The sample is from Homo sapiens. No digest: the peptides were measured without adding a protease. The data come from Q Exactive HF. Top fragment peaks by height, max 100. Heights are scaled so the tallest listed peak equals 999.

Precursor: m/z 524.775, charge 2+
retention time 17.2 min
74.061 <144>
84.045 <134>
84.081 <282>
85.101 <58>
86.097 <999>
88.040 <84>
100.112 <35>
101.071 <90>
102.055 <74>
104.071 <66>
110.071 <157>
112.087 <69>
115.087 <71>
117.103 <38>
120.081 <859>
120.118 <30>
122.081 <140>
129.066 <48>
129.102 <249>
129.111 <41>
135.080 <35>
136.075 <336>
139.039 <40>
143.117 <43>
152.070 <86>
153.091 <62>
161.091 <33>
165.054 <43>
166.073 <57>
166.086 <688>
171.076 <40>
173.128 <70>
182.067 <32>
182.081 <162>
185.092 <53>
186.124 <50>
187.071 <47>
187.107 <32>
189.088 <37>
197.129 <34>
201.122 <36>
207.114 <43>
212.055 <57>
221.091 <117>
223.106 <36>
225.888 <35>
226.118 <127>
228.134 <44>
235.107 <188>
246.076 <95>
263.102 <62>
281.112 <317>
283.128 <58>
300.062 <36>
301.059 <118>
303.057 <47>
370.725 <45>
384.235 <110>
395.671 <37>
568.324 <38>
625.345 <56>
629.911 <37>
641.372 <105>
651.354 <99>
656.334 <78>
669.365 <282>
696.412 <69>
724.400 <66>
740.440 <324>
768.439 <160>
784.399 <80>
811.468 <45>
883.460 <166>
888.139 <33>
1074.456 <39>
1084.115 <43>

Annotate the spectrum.
y1 +F 166.086
y2 +D 281.112
b2 +VQ 228.134
b3 +R 384.235
b5 +PS 568.324
b6 +T 669.365
b7 +V 768.439
b8 +D 883.460
y2-H2O 263.102
b6-H2O 651.354
a6 641.372
a7 740.440
immonium T 74.061
immonium Q-NH3 84.045
immonium D 88.040
immonium Q 101.071
immonium R-NH3 112.087
immonium F 120.081

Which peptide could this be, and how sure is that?
VQRPSTVDF
Certainty: almost certain, 99%